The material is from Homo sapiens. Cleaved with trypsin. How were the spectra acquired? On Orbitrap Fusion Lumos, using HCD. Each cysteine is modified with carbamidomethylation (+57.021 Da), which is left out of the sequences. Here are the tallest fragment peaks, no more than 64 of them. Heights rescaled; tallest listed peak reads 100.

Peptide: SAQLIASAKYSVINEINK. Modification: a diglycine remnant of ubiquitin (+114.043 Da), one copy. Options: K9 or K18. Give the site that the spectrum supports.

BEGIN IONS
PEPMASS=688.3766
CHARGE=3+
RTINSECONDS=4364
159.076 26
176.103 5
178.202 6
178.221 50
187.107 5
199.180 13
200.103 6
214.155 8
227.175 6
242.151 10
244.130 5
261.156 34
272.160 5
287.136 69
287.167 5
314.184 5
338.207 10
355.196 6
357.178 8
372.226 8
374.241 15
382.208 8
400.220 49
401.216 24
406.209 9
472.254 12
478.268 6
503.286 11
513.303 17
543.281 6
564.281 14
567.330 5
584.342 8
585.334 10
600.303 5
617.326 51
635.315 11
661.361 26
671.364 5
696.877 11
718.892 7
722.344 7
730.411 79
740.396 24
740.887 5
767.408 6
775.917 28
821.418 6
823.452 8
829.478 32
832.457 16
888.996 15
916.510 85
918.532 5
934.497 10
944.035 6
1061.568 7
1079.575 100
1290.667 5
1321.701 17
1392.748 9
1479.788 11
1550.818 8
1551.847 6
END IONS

y6 at 730.411, y8 at 916.510 and y9 at 1079.575: consistent with K9, not with K18. The site is K9, and the peptide is written SAQLIASAK(+114.04)YSVINEINK.

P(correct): 99%
Annotated peaks: y2 at 261.156 | y3 at 374.241 | y4 at 503.286 | y5 at 617.326 | y6 at 730.411 | y7 at 829.478 | y8 at 916.510 | y9 at 1079.575 | y10 at 1321.701 | y10 2+ at 661.361 | y11 at 1392.748 | y11 2+ at 696.877 | y12 at 1479.788 | y12 2+ at 740.396 | y13 at 1550.818 | y13 2+ at 775.917 | y14 2+ at 832.457 | y15 2+ at 888.996 | b2 at 159.076 | b3 at 287.136 | b4 at 400.220 | b5 at 513.303 | b6 at 584.342 | y2-NH3 at 244.130 | y5-NH3 at 600.303 | y9-H2O at 1061.568 | y13-NH3 2+ at 767.408 | y14-H2O 2+ at 823.452 | b4-H2O at 382.208 | a4 at 372.226 | int. SV at 187.107 | int. LI-CO at 199.180 | int. AQ at 200.103 | int. QL-CO at 214.155 | int. LI at 227.175 | int. QL at 242.151 | int. IAS at 272.160 | int. AK(+114.04) at 314.184 | int. INE at 357.178 | int. SAK(+114.04) at 401.216 | int. K(+114.04)Y at 406.209 | int. ASAK(+114.04) at 472.254 | int. SAK(+114.04)Y at 564.281